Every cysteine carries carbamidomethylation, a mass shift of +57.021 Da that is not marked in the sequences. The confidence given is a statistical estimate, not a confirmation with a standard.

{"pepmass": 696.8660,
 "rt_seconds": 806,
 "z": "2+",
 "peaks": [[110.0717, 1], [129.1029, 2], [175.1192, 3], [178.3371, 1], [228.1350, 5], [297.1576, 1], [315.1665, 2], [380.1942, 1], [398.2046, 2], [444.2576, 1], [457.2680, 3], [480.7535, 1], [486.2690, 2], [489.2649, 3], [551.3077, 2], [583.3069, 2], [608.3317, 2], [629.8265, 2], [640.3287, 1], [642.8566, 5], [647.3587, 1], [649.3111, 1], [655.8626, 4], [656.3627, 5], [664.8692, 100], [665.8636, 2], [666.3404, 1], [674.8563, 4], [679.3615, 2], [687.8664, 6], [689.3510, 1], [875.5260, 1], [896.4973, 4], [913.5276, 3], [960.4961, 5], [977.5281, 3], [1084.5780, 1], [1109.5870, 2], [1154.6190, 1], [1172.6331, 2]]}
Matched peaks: 664.8692 p-CH4SO++, 687.8664 p-H2O++, 228.1350 b2, 960.4961 y8-NH3, 977.5281 y8, 175.1192 y1, 913.5276 y8-CH4SO, 489.2649 y8++, 457.2680 y8-CH4SO++, 398.2046 b4-H2O, 608.3317 y11-CH4SO++, 551.3077 y10-CH4SO++, 315.1665 b3, 583.3069 y10++, 297.1576 b3-H2O, 1154.6190 b11-CH4SO, 480.7535 y8-NH3++, 640.3287 y11++, 666.3404 y5, 649.3111 y5-NH3
Proposed sequence: LNSTPTITSM[+15.9949]RR
Conf.: 99%
Modifications: oxidation on M10
Mass error: -1.2 ppm
Explained intensity: 77%
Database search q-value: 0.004
Observed mass: 1391.717 Da

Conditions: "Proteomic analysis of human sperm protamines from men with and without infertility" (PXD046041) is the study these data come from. In terms of species, the sample is from Homo sapiens. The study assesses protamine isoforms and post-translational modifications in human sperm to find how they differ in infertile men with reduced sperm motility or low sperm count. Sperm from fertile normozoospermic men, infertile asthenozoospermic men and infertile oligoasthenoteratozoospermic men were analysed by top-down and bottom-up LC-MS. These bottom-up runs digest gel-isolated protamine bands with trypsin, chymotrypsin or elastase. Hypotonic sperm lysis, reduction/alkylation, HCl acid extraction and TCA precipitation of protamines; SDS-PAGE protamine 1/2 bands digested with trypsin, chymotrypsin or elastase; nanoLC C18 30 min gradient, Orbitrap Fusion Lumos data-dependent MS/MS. Enzyme: trypsin. Recorded on Orbitrap Fusion Lumos.